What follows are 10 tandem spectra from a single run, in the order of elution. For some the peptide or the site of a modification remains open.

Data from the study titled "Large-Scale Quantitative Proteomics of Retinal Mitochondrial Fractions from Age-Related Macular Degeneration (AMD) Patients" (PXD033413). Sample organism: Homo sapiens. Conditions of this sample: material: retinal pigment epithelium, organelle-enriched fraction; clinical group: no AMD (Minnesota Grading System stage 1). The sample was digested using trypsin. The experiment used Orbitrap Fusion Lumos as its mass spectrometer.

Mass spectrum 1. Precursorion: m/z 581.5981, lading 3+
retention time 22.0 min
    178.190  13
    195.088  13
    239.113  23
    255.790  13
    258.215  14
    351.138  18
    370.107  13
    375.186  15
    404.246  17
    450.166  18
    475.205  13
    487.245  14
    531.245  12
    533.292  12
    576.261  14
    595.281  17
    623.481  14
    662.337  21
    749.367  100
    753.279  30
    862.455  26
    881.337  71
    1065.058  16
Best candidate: SN[Ammonia-loss]GHASTDQLSEEKEK (prob. 20%); alternatively SNGHASTDQ[Ammonia-loss]LSEEKEK (prob. 15%)
The peaks do not settle the modification site.
Matched peaks for the first candidate: 195.088 (internal GH); 375.186 (y6++); 404.246 (y3); 487.245 (y8-NH3++); 533.292 (y4); 595.281 (y10-NH3++); 662.337 (y5); 749.367 (y6); 753.279 (b8); 862.455 (y7); 881.337 (b9)

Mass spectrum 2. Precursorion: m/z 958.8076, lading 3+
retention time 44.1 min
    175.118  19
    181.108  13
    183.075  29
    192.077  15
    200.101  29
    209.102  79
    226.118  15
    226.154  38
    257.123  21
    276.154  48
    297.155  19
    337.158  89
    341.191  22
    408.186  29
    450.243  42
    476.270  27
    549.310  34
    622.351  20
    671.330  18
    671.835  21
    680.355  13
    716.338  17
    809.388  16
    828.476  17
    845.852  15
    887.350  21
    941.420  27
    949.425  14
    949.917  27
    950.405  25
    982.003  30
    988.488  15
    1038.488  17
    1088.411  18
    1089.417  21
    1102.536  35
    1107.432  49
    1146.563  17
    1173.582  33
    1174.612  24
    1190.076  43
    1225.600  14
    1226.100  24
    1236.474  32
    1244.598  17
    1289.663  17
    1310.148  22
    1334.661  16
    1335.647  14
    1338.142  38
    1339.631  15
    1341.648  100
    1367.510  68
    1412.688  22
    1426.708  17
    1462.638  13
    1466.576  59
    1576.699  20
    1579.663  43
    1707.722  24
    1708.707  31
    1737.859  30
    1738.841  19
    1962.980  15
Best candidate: AQGPAASAEEPKPVEAPAANSD[Dehydrated]QTVTVKE (prob. 50%); alternatively AQGPAASAEEPKPVEAPAANSDQT[Dehydrated]VTVKE (prob. 20%); alternatively AQGPAASAEEPKPVEAPAANS[Dehydrated]DQTVTVKE (prob. 15%)
The peaks do not settle the modification site.
Matched peaks for the first candidate: 183.075 (b2-NH3); 200.101 (b2); 226.118 (internal GPA); 257.123 (b3); 276.154 (y2); 297.155 (internal GPAA); 408.186 (b5-NH3); 476.270 (y4); 622.351 (internal PKPVEA); 671.330 (y13++); 671.835 (y13++ M+1); 982.003 (y19++); 988.488 (y9); 1102.536 (y10); 1146.563 (y22++); 1173.582 (y11); 1190.076 (y23++); 1225.600 (y24++); 1226.100 (y24++ M+1); 1244.598 (y12); 1338.142 (y27++); 1341.648 (y13); 1412.688 (y14); 1737.859 (y17); 1962.980 (y19)

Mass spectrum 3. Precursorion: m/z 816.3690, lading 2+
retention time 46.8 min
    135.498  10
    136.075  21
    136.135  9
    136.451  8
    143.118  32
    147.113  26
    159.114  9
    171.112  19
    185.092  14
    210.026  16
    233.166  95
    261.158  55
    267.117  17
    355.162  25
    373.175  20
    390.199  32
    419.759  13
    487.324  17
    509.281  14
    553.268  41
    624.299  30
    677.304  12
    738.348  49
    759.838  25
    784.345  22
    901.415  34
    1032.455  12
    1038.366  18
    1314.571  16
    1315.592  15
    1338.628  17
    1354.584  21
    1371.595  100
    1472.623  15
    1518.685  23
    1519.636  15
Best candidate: IFGTD[Dehydrated]SQYNAYNEK (prob. 45%); alternatively IFGT[Dehydrated]DSQYNAYNEK (prob. 25%); alternatively IFGTDS[Dehydrated]QYNAYNEK (prob. 15%)
The peaks do not settle the modification site.
Matched peaks for the first candidate: 136.075 (Y immonium); 147.113 (y1); 233.166 (a2); 261.158 (b2); 373.175 (y3-NH3); 390.199 (y3); 553.268 (y4); 624.299 (y5); 677.304 (y12-H2O++); 738.348 (y6); 759.838 (y13++); 901.415 (y7); 1314.571 (y11); 1354.584 (y12-NH3); 1371.595 (y12); 1518.685 (y13)

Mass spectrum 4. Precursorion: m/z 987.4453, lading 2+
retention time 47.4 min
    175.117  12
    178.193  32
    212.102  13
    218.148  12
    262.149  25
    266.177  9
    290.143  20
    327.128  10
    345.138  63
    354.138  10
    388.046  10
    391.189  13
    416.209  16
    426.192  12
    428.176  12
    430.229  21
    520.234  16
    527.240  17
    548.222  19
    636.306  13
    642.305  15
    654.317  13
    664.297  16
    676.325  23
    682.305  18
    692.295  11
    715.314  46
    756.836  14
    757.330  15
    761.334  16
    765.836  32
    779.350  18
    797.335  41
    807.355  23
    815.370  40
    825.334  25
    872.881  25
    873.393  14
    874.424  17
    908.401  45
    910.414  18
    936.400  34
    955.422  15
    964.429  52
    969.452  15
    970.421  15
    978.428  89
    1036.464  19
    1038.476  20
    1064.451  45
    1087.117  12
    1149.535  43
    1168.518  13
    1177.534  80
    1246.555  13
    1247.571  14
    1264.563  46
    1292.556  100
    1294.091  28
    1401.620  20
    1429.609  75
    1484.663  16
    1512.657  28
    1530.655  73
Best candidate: GTADVTHDLQEMKEES[Formyl]R (prob. 45%); alternatively GTADVTHDLQEMK[Formyl]EESR (prob. 45%)
The peaks do not settle the modification site.
Matched peaks for the first candidate: 175.117 (y1); 212.102 (b3-H2O); 290.143 (y2); 327.128 (b4-H2O); 345.138 (b4); 354.138 (internal THD); 426.192 (b5-H2O); 527.240 (b6-H2O); 548.222 (y4); 654.317 (a7); 664.297 (b7-H2O); 676.325 (y5); 682.305 (b7); 715.314 (y11++); 756.836 (y12-H2O++); 757.330 (y12-NH3++); 765.836 (y12++); 797.335 (b8); 807.355 (y6); 815.370 (y13++); 872.881 (y14++); 908.401 (y15++); 910.414 (b9); 936.400 (y7); 978.428 (precursor-H2O++); 1038.476 (b10); 1064.451 (y8); 1177.534 (y9); 1292.556 (y10); 1429.609 (y11); 1512.657 (y12-H2O); 1530.655 (y12)

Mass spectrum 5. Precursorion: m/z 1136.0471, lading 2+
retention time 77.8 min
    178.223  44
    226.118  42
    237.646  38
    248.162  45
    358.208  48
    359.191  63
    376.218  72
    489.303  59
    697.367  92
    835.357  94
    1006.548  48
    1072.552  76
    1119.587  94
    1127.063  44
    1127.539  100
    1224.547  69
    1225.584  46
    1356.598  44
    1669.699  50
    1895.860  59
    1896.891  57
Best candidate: PQDSLRPGEEDEGMQLLQTK (prob. 90%)
Termini: one end was not made by the enzyme
Matched peaks: 226.118 (b2); 248.162 (y2); 358.208 (y3-H2O); 359.191 (y3-NH3); 376.218 (y3); 489.303 (y4); 697.367 (b6); 835.357 (b15++); 1127.539 (precursor-NH3++); 1224.547 (b11); 1669.699 (b15); 1895.860 (b17)

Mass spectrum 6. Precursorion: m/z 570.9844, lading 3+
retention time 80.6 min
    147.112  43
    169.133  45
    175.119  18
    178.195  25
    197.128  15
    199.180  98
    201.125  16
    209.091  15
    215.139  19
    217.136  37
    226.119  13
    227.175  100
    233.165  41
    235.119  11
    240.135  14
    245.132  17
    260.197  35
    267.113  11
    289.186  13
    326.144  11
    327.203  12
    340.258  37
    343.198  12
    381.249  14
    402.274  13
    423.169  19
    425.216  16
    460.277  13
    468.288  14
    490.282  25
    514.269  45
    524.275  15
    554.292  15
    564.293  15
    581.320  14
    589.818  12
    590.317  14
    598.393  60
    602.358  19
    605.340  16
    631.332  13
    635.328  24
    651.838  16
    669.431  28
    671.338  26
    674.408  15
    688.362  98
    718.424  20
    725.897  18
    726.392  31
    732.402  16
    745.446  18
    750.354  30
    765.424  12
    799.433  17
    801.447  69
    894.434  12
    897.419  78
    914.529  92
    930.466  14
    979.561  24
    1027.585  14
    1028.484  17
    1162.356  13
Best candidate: FLDKVEPHATIAEIK (prob. 90%)
Termini: one end was not made by the enzyme
Matched peaks: 147.112 (y1); 233.165 (a2); 260.197 (y2); 460.277 (y4); 490.282 (y9++); 674.408 (y6); 725.897 (y13++); 726.392 (y13++ M+1); 745.446 (y7); 979.561 (y9)

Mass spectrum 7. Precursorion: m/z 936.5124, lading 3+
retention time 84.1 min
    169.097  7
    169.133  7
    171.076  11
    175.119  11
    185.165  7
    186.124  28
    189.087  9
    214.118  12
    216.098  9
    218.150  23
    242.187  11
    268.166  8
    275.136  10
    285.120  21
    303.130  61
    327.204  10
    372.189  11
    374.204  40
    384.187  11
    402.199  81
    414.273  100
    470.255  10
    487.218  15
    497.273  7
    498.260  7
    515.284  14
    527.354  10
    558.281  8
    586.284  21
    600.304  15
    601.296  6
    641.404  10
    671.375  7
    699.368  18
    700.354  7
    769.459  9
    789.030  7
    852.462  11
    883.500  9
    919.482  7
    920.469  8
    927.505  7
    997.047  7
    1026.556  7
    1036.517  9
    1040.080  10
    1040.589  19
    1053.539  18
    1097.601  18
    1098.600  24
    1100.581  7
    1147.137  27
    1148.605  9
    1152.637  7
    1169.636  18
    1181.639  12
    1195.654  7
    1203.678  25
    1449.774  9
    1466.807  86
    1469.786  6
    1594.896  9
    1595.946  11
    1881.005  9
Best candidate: AVNSAGISRPSRVSDAVAALDPLDLRR with an M+1 precursor (prob. 60%)
Matched peaks: 175.119 (y1); 372.189 (b4); 700.354 (b8); 769.459 (y6); 927.505 (y17++); 1097.601 (y20++)

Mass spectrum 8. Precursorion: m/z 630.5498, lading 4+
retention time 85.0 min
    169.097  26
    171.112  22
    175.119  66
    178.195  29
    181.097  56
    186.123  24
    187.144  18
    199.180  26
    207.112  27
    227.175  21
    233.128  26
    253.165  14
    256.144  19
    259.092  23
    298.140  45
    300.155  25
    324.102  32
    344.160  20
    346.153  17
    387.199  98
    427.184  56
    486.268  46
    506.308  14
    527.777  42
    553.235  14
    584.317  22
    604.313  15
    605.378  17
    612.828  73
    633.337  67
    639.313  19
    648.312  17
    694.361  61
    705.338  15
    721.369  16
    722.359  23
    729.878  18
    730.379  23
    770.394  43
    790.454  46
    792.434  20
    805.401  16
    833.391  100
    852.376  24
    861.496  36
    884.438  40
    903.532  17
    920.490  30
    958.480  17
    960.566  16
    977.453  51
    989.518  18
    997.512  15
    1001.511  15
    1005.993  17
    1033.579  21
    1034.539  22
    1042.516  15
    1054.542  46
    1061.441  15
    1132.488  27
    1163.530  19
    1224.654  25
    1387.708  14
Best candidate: YC[Carbamidomethyl]GKPYT[Formyl]YAYGLGLNHFVPDR (prob. 70%)
Matched peaks: 171.112 (internal GL); 175.119 (y1); 186.123 (internal GK); 324.102 (b2); 346.153 (internal C[Carbamidomethyl]GK); 387.199 (y3); 486.268 (y4); 527.777 (y9++); 584.317 (y10++); 604.313 (y11-NH3++); 612.828 (y11++); 633.337 (y5); 694.361 (y12++); 721.369 (y13-NH3++); 729.878 (y13++); 730.379 (y13++ M+1); 770.394 (y6); 884.438 (y7); 997.512 (y8); 1005.993 (y17++); 1054.542 (y9); 1061.441 (b8); 1132.488 (b9); 1224.654 (y11); 1387.708 (y12)

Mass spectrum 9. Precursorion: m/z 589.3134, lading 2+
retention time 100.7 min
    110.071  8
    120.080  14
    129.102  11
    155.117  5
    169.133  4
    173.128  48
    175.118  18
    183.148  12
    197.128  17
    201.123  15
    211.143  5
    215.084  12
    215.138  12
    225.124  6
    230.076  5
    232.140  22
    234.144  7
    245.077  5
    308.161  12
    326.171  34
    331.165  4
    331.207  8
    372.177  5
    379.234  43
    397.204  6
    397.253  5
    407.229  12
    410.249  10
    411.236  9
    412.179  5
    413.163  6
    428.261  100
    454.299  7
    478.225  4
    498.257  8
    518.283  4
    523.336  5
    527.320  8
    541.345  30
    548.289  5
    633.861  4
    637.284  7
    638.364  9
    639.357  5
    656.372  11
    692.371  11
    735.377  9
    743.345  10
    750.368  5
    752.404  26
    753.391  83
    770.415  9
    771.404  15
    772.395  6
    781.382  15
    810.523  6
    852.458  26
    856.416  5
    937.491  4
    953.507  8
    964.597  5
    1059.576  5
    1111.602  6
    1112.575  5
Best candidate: GITRLDDQIF (prob. 25%)
Matched peaks: 120.080 (F immonium); 407.229 (y3); 410.249 (b4-H2O); 411.236 (b4-NH3); 428.261 (b4); 498.257 (b9-NH3++); 523.336 (b5-H2O); 541.345 (b5); 637.284 (y5); 638.364 (b6-H2O); 656.372 (b6); 750.368 (y6); 753.391 (b7-H2O); 771.404 (b7)

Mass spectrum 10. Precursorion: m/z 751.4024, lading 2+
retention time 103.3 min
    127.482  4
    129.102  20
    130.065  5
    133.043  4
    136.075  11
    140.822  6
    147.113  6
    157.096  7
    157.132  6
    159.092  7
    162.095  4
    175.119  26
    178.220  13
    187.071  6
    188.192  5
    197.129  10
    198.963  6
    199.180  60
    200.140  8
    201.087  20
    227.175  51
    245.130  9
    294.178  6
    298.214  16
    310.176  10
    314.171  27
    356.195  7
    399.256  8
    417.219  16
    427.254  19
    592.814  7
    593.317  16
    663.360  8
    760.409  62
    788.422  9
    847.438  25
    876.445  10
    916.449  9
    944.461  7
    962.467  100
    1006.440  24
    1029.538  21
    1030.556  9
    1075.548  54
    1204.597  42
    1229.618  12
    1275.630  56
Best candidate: LLAELS[Formyl]SPFVNQR (prob. 90%)
Matched peaks: 175.119 (y1); 199.180 (a2); 201.087 (internal AE); 227.175 (b2); 245.130 (internal PF); 298.214 (b3); 314.171 (internal LAE); 399.256 (a4); 417.219 (y3); 427.254 (b4); 663.360 (y5); 760.409 (y6); 847.438 (y7); 944.461 (y8-H2O); 962.467 (y8); 1075.548 (y9); 1204.597 (y10); 1275.630 (y11)